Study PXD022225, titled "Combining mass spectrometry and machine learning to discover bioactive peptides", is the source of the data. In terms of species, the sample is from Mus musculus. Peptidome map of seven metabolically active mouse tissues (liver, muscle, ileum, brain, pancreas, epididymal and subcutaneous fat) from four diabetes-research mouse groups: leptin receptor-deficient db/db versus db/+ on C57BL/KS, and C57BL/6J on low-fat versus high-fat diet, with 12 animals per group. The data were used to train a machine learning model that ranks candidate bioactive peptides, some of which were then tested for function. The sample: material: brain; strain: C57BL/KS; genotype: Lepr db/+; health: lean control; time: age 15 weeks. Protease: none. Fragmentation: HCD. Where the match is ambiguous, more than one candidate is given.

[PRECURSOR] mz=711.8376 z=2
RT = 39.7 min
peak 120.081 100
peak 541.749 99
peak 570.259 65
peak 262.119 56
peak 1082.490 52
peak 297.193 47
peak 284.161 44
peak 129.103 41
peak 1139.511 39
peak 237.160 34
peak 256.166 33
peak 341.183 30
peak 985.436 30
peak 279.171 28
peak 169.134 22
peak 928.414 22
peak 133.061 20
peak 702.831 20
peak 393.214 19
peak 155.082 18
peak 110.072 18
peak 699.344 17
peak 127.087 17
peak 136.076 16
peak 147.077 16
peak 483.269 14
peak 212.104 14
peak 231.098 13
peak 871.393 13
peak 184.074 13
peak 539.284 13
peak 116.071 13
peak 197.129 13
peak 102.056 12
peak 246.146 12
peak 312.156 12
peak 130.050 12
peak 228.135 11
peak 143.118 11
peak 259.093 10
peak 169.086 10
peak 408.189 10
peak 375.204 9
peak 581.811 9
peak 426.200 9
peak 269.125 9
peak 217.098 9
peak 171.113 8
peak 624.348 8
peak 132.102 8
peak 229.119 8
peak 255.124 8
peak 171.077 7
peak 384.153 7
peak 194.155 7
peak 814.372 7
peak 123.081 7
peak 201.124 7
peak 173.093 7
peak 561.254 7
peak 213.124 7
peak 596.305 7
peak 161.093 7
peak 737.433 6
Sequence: (ac)-AGLGPGGGDSEGGPRP
Posterior probability: 0.99
Elemental formula: C58H91N19O23
Calculated mass: 1421.6535 Da
Precursor error: +5.0 ppm
Explained intensity: 49%
Bonds covered: 10 of 15
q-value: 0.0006
Order not shown by the fragments: A1-G2, S10-E11, G12-R15
Ion assignments:
y1: 116.07
y5: 483.27
y7: 699.34
y8: 814.37
y9: 871.39
y10: 928.41
y11: 985.44
y12: 1082.49
y12++: 541.75
y13: 1139.51
y13++: 570.26
b2: 171.08
b3: 284.16
b4: 341.18
y13-H2O++: 561.25
a3: 256.17
p-H2O++: 702.83
internal GP-CO: 127.09
internal GL-CO: 143.12
internal GP: 155.08
internal GL: 171.11
internal GPG: 212.10
internal GLG: 228.14
internal GPGG: 269.13
internal PGGGD: 384.15
immonium E: 102.06